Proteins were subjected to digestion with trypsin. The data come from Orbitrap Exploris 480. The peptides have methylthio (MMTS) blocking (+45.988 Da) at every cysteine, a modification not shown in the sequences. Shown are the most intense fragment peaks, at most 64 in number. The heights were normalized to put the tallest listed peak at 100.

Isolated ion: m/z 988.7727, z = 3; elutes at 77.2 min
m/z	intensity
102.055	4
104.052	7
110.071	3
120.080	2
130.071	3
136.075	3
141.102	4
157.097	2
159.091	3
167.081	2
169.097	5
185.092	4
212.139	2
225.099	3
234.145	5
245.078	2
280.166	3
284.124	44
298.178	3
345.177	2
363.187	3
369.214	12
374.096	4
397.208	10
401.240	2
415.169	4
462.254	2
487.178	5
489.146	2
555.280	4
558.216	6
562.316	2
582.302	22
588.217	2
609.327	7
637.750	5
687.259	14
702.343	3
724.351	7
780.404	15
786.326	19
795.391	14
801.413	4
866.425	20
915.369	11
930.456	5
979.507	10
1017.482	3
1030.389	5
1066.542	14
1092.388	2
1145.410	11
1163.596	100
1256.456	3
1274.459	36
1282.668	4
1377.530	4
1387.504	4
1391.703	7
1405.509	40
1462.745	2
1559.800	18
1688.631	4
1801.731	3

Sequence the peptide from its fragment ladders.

Precursor m/z 988.7727, charge 3+, neutral mass 2963.296 Da.

y ions read from the C-terminal end; the starting point is water plus a proton (19.018):
y2 234.145: +215.127 = a mass that would fit K + S
y3 363.187: +129.042 = E
y4 462.254: +99.067 = V
y5 609.327: +147.073 = F
y6 724.351: +115.024 = D
y7 795.391: +71.040 = A
y8 866.425: +71.034 = A
y9 979.507: +113.082 = L/I
y10 1066.542: +87.035 = S
y11 1163.596: +97.054 = P
y13 1391.703: +228.107 = a mass that would fit D + L/I, or E + V, or M + P
y14 1462.745: +71.042 = A
y15 1559.800: +97.055 = P
From the final y ion to the full peptide (MH+): 1404.50 = a stretch of undetermined residues

We read the b series from the N-terminus, starting from a proton (1.007):
b2 225.099: +224.092 = a mass that would fit H + S
b3 374.096: +148.997 = C(+45.99)
b4 487.178: +113.082 = L/I
b5 558.216: +71.038 = A
b6 687.259: +129.043 = E
b7 786.326: +99.067 = V
b8 915.369: +129.043 = E
b9 1030.389: +115.020 = possibly D
b10 1145.410: +115.021 = D
b11 1274.459: +129.049 = E
b12 1405.509: +131.050 = M
b? 1688.631: +283.122 = a mass that would fit P + W
b? 1801.731: +113.100 = L/I

Between the cleavages of b 1688.631 and y 1391.703, by the precursor mass: 115.02 = D

From these steps alone: [224.092]CLAEVE[115.020]DEMPADLPSLAADFVE[215.127]. I and L are not distinguished.

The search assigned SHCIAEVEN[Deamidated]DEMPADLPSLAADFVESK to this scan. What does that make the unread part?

SH accounts for the 224.092 gap (calc. 224.091).
N[Deamidated] accounts for the 115.020 gap (calc. 115.027).
SK accounts for the 215.127 gap (calc. 215.127).
The peptide's calculated mass is 2963.287 Da.

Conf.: 99%
What each peak is:
immonium E: 102.055
immonium M: 104.052
immonium H: 110.071
immonium F: 120.080
PA-CO internal: 141.102
PS-CO internal: 157.097
PS-H2O internal: 167.081
PA internal: 169.097
PS internal: 185.092
b2: 225.099
y2: 234.145
EN[Deamidated] internal: 245.078
LPS-H2O internal: 280.166
PAD internal: 284.124
LPS internal: 298.178
y3-H2O: 345.177
y3: 363.187
PSLA internal: 369.214
b3: 374.096
PADL internal: 397.208
y4: 462.254
b4: 487.178
EN[Deamidated]DE internal: 489.146
PSLAAD internal: 555.280
b5: 558.216
y11++: 582.302
y5: 609.327
b6: 687.259
y6: 724.351
y15++: 780.404
b7: 786.326
y7: 795.391
y8: 866.425
b8: 915.369
y9: 979.507
b9: 1030.389
y10: 1066.542
b10: 1145.410
y11: 1163.596
b11-H2O: 1256.456
b11: 1274.459
b12-H2O: 1387.504
y13: 1391.703
b12: 1405.509
y14: 1462.745
y15: 1559.800
b15: 1688.631
b16: 1801.731